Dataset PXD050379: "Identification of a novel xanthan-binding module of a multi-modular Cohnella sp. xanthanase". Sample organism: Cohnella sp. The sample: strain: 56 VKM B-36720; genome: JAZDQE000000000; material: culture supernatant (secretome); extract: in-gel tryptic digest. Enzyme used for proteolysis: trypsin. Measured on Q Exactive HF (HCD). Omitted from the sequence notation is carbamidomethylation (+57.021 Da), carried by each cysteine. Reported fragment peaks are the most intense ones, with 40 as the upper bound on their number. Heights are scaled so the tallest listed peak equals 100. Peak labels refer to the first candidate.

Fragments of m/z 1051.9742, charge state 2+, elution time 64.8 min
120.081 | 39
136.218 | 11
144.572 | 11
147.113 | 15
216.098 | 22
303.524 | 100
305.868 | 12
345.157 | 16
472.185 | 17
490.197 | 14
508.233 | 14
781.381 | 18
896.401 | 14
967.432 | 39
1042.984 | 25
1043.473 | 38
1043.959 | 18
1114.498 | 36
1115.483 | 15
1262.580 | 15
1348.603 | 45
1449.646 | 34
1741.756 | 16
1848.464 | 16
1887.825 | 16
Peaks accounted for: 147.113 (y1 +K), 781.381 (y6), 896.401 (y7 +D), 967.432 (y8 +A), 1114.498 (y9 +F), 1348.603 (y11 +SF), 1449.646 (y12 +T), 1887.825 (y16), 216.098 (b2 +QS), 345.157 (b3-H2O), 490.197 (b5-NH3), 1042.984 (prec-H2O^2), 1043.473 (prec-NH3^2), 120.081 (imm. F)
First choice: QSFGSFTSFFADSW[Dioxidation]SELK
Est. probability: 35%
Alternatives: anything else 65%
Precursor neutral mass: 2101.934 Da